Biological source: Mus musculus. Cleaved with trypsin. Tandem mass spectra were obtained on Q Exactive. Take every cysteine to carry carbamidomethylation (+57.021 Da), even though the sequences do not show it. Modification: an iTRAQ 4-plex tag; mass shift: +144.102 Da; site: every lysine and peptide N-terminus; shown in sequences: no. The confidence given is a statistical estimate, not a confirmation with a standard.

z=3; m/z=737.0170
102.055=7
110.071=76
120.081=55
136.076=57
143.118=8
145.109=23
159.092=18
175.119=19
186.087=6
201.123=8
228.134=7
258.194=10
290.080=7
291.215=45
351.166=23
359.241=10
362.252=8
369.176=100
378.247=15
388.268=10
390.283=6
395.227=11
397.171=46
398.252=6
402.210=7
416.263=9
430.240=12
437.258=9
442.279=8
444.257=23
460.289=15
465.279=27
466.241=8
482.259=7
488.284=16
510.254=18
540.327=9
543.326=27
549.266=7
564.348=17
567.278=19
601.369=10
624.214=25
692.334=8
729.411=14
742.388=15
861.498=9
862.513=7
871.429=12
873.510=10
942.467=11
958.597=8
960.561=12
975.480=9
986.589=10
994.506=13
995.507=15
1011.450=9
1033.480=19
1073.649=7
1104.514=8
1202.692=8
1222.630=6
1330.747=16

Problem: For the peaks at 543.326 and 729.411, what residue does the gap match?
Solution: With a residue mass of 186.079, tryptophan (W) matches the gap of 186.085.

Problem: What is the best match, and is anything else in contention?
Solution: VAEVWMDEYAEYIYQR - high

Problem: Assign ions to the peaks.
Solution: [(136.076, "immonium Y"), (543.326, "b4+"), (145.109, "tag ion"), (444.257, "b3+"), (175.119, "y1+"), (159.092, "immonium W"), (742.388, "y5+"), (729.411, "b5+"), (871.429, "y6+"), (942.467, "y7+"), (416.263, "a3+"), (975.480, "b7+"), (1104.514, "b8+"), (466.241, "y3+"), (102.055, "immonium E")]

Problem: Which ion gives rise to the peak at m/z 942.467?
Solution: m/z 942.467 represents y7+, namely the last 7 residues (AEYIYQR), charge 1+.

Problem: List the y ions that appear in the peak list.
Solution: y1, y3, y5, y6 and y7.

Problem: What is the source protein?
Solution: Polypeptide N-acetylgalactosaminyltransferase 10 (Galnt10, Q6P9S7), residues 393 to 408.